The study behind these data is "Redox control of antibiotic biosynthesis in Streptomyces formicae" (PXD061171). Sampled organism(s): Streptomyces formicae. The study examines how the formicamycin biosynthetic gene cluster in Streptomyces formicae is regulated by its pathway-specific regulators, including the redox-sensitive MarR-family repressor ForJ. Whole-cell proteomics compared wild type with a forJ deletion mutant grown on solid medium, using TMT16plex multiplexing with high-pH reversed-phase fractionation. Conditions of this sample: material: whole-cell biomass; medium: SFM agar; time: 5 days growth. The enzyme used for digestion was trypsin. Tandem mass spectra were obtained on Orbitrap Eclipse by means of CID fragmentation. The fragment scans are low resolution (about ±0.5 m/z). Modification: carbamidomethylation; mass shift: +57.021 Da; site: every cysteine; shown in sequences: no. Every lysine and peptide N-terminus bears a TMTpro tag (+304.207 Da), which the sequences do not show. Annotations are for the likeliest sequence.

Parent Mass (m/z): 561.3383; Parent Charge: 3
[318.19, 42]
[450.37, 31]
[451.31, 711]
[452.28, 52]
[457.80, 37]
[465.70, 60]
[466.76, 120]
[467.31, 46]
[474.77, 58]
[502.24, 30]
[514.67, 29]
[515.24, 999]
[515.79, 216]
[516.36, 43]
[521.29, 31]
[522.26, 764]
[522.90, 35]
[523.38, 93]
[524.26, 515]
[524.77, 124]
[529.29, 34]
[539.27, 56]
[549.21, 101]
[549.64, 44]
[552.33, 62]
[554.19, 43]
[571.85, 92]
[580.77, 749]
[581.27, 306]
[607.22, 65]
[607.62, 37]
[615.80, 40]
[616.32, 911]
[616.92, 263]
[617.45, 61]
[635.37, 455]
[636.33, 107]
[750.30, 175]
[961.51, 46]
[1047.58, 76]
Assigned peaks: 451.31: y1; 522.26: y2; 635.37: y3; 318.19: y3++; 466.76: y6++; 750.30: b5; 474.77: b7++; 1047.58: b8; 524.26: b8++; 580.77: b9++; 616.32: b10++; 457.80: y6-H2O++; 465.70: b7-H2O++; 515.24: b8-H2O++; 571.85: b9-H2O++; 452.28: y1 13C; 636.33: y3 13C
Putative peptide: GETGTPTVIAK
Conf.: fairly high
Mods: only the fixed ones; Precursor error: +1.4 ppm; Bond coverage: 5 of 10; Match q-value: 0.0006; Species: Streptomyces formicae; Neutral mass: 1680.993 Da; Order not shown by the fragments: G1-T5, P6-T7